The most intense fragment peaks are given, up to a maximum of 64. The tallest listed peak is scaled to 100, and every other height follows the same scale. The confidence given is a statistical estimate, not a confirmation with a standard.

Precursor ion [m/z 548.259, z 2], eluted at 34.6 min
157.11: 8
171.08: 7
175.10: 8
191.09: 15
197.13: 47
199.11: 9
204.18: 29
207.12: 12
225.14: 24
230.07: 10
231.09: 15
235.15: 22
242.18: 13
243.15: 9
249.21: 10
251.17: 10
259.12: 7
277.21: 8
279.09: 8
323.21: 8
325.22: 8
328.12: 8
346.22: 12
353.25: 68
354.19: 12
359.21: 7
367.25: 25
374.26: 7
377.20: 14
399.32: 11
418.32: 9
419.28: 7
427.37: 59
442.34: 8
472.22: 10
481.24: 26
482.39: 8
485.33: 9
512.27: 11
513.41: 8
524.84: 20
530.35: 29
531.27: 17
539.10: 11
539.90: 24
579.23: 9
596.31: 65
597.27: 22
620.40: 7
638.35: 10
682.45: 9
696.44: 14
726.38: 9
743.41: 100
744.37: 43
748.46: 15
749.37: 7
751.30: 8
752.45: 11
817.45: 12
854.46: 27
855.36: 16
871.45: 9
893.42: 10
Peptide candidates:
  (-17.03)-QLQFDNYGK: 0.99
Formula: C50H70N12O16
Calculated monoisotopic mass: 1094.5033 Da
Backbone bonds with an ion: 6 of 8
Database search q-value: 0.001
Fragment annotation:
157.11: 8 <n/a>
171.08: 7 <n/a>
175.10: 8 <n/a>
191.09: 15 <n/a>
197.13: 47 <a2>
199.11: 9 <n/a>
204.18: 29 <y2>
207.12: 12 <b2-H2O>
225.14: 24 <b2>
230.07: 10 <n/a>
231.09: 15 <n/a>
235.15: 22 <n/a>
242.18: 13 <n/a>
243.15: 9 <n/a>
249.21: 10 <n/a>
251.17: 10 <n/a>
259.12: 7 <n/a>
277.21: 8 <n/a>
279.09: 8 <n/a>
323.21: 8 <n/a>
325.22: 8 <a3>
328.12: 8 <n/a>
346.22: 12 <n/a>
353.25: 68 <b3>
354.19: 12 <b3 isotope>
359.21: 7 <n/a>
367.25: 25 <y3>
374.26: 7 <n/a>
377.20: 14 <n/a>
399.32: 11 <n/a>
418.32: 9 <n/a>
419.28: 7 <n/a>
427.37: 59 <y7-H2O²⁺>
442.34: 8 <n/a>
472.22: 10 <n/a>
481.24: 26 <y4>
482.39: 8 <n/a>
485.33: 9 <n/a>
512.27: 11 <n/a>
513.41: 8 <n/a>
524.84: 20 <n/a>
530.35: 29 <n/a>
531.27: 17 <n/a>
539.10: 11 <n/a>
539.90: 24 <n/a>
579.23: 9 <n/a>
596.31: 65 <y5>
597.27: 22 <n/a>
620.40: 7 <n/a>
638.35: 10 <n/a>
682.45: 9 <n/a>
696.44: 14 <n/a>
726.38: 9 <y6-NH3>
743.41: 100 <y6>
744.37: 43 <y6 isotope>
748.46: 15 <n/a>
749.37: 7 <n/a>
751.30: 8 <n/a>
752.45: 11 <n/a>
817.45: 12 <n/a>
854.46: 27 <y7-NH3>
855.36: 16 <y7-NH3 isotope>
871.45: 9 <y7>
893.42: 10 <n/a>

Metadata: An anaerobic enrichment culture dominated by Acetobacterium wieringae (with a minor Comamonas sp.) was grown on H2/bicarbonate with or without isoprene to find proteins involved in isoprene reduction to methylbutene. Label-free comparative metaproteomics of replicate cultures from both conditions was combined with metagenome-assembled genomes. Sample conditions: organism: enrichment culture (Acetobacterium wieringae and Comamonas sp.); material: cells; medium: H2/bicarbonate minimal medium; treatment: no isoprene; time: 10 days. Proteolysis: trypsin. Note that the data were acquired on Orbitrap Fusion Lumos with HCD fragmentation. Expect fragment mass errors of up to 0.5 m/z.